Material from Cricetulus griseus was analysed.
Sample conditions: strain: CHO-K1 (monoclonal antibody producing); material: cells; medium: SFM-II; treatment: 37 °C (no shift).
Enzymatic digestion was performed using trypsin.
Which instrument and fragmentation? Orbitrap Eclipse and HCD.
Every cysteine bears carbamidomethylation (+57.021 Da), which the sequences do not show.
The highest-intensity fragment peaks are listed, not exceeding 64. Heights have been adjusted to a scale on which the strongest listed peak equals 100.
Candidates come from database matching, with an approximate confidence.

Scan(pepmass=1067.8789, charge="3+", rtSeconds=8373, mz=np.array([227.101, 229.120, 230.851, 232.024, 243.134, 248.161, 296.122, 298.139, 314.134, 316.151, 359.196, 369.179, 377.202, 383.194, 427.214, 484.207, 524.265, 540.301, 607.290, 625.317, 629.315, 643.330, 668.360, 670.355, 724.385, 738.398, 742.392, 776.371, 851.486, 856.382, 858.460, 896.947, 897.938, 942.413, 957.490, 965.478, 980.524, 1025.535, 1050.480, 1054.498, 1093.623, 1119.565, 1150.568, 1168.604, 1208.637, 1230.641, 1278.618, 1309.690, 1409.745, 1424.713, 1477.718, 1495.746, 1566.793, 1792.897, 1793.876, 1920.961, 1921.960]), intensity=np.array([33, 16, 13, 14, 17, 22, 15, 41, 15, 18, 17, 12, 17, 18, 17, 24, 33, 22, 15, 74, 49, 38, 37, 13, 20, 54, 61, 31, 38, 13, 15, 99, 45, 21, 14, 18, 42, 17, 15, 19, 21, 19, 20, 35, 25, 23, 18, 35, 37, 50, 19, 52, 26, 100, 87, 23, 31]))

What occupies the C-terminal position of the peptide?
Residue: lysine (K).

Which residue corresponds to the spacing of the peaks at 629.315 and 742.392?
The interval measures 113.077 and matches leucine or isoleucine (L/I), residue mass 113.084.

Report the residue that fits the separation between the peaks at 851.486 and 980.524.
For a gap of 129.038, the match is glutamate (E), with residue mass 129.043.

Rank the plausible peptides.
VTDLAELPSEILGAPEAADTDLEILTFETK
Est. probability: 99%

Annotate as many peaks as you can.
| m/z | ion |
|---|---|
| 227.101 | int(PE) |
| 229.120 | int(DL) |
| 243.134 | int(EL) |
| 248.161 | y2 |
| 296.122 | int(PSE-H2O) |
| 298.139 | b3-H2O |
| 314.134 | int(PSE) |
| 316.151 | b3 |
| 359.196 | y3-H2O |
| 369.179 | int(APEA) |
| 377.202 | y3 |
| 484.207 | int(PEAAD) |
| 524.265 | y4 |
| 540.301 | int(PSEIL) |
| 625.317 | y5 |
| 629.315 | b6 |
| 724.385 | b7-H2O |
| 738.398 | y6 |
| 742.392 | b7 |
| 851.486 | y7 |
| 896.947 | y16(2+) |
| 980.524 | y8 |
| 1093.623 | y9 |
| 1168.604 | b11 |
| 1208.637 | y10 |
| 1230.641 | y23(2+) |
| 1309.690 | y11 |
| 1409.745 | b14 |
| 1424.713 | y12 |
| 1477.718 | y13-H2O |
| 1495.746 | y13 |
| 1566.793 | y14 |
| 1792.897 | y16 |
| 1920.961 | y18 |
| 1921.960 | y18 13C |

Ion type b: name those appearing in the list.
b3, b6, b7, b11 and b14.

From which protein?
Probable E3 ubiquitin-protein ligase HECTD4 isoform X2 (Hectd4, A0A9J7FW65), residues 38 to 67; number of other genes with the same peptide: 1.

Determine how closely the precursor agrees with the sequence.
Since the calculated m/z is 1067.8815, the error works out to -2.5 ppm.

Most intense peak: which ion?
That peak, m/z 1792.897, is y16: the last 16 residues (PEAADTDLEILTFETK), charge 1+.